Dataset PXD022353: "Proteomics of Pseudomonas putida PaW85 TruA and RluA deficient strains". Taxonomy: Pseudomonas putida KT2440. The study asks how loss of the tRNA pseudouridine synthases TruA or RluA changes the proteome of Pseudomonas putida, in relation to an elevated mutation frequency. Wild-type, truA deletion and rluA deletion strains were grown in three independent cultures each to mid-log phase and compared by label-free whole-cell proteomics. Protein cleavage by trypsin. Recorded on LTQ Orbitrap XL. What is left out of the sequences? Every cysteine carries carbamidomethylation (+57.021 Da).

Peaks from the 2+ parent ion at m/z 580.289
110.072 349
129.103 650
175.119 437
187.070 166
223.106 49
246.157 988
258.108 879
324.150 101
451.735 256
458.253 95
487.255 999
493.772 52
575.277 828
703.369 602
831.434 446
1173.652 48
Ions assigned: 175.119 is y1 | 246.157 is y2 | 575.277 is y5 | 703.369 is y6 | 831.434 is y7 | 451.735 is y8++ | 487.255 is y9++ | 187.070 is b2 | 258.108 is b3
Likeliest peptide: ADAAQKAEEAR
Probability correct: 0.99
Formula: C46H78N16O19; Bond coverage: 7 of 10; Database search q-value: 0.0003; Protein: Colicin S4 and filamentous phage transport system (tolA, Q88NI6); Residues: 103-113; Organism: Pseudomonas putida; Observed mass: 1158.563 Da; Residues the ladder does not order: A1-D2, A7-E9